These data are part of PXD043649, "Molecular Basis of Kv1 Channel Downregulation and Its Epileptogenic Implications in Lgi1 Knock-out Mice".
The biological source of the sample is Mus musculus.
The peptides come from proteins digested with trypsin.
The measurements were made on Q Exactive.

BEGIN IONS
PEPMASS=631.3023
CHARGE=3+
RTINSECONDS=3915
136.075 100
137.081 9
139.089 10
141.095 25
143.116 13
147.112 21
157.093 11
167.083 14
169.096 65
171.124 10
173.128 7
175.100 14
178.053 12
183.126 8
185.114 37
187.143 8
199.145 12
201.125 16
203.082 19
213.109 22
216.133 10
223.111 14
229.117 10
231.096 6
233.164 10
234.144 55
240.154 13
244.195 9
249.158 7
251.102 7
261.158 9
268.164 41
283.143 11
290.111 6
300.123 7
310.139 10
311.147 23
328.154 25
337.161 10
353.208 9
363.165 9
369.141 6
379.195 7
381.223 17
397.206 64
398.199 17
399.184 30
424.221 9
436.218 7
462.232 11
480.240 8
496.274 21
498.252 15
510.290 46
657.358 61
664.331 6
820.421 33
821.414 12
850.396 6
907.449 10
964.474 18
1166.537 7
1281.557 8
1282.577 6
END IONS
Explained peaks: no ion series assigned
Match: not identified
Neutral mass: 1890.885 Da